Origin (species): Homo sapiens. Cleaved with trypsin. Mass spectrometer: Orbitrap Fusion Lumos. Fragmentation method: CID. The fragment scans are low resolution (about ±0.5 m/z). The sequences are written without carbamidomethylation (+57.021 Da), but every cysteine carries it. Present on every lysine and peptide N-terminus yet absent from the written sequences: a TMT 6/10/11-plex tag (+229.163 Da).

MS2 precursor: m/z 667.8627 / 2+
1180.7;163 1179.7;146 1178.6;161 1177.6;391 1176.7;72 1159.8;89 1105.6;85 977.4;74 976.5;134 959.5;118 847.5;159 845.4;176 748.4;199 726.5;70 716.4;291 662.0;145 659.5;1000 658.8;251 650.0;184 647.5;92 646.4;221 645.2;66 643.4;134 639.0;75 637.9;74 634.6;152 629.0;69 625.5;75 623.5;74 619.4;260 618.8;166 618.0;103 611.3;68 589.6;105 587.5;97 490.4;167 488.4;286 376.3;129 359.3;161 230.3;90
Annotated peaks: 376.3 y1+, 490.4 y2+, 619.4 y3+, 748.4 y4+, 847.5 y5+, 976.5 y6+, 488.4 b2+, 587.5 b3+, 716.4 b4+, 845.4 b5+, 959.5 b6+, 359.3 b1+ or y1-NH3+, 658.8 p-H2O++, 977.4 y6+ 13C
Potential peptides:
1. EEVEENK: very high
Molecular formula: C51[13C]8H97N11[15N]2O21; Share of listed intensity explained: 38%; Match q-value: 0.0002; Taxon: Homo sapiens; Residues the ladder does not order: none